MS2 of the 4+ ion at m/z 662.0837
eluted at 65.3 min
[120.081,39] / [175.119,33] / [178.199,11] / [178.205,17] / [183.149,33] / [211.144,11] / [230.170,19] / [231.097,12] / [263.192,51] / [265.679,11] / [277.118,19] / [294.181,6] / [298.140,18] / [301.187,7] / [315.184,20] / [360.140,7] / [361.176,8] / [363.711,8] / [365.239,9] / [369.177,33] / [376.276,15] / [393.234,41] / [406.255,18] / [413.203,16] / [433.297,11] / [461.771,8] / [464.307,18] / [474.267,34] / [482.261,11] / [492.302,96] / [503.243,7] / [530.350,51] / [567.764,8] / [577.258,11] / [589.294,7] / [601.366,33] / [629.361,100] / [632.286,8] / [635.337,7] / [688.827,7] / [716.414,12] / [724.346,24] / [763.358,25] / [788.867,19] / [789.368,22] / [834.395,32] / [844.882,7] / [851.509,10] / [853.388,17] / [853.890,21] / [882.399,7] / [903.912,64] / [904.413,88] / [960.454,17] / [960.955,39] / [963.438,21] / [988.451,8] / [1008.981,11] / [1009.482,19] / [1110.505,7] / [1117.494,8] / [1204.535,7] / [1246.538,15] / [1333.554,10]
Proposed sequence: [+229.1629]-YVHPLTEEAIEEMERDGLER (very high)
PTMs: a TMT 6/10/11-plex tag on the N-terminus
Calculated monoisotopic mass: 2644.3006 Da
Mass error: +1.9 ppm
Intensity explained: 65%
Bond coverage: 15 of 19
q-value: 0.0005
Source protein: Ferrochelatase, mitochondrial (Fech, P22315)
Location: 164-183
Organism: Mus musculus
Stretches of unproven order: M13-R15, G17-E19
Interpreted peaks: 629.361 b3, 492.302 b2, 904.413 y15++ M+1, 903.912 y15++, 393.234 b1, 960.955 y16++ M+1, 474.267 y4, 175.119 y1, 601.366 a3, 183.149 int. PL-CO, 724.346 y12++, 789.368 y13++ M+1, 853.890 y14++ M+1, 315.184 b3++, 788.867 y13++, 230.170 cleaved tag, 1009.482 y17++ M+1, 464.307 a2, 960.454 y16++, 853.388 y14++, 1246.538 y10-NH3, 231.097 int. TE, 1008.981 y17++, 211.144 int. PL, 365.239 a1, 567.764 y9++, 988.451 y8-NH3, 1117.494 y9-NH3, 363.711 b4++, 461.771 b6-H2O++, 632.286 y10++, 688.827 y11++, 589.294 y5, 360.140 int. TEE, 844.882 y14-NH3++, 503.243 y8++, 635.337 b9++

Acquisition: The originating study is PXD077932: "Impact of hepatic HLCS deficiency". The sample material stems from Mus musculus. Sample conditions: run type: fraction series; material: liver; genotype: Hlcs floxed; time: 24 h fasted; tmt mix: eGFP-injected control and iCre-injected Hlcs liver knockout; fraction: 22. Peptides were generated by digestion with trypsin. The instrument was Orbitrap Fusion Lumos, and the fragmentation method was HCD.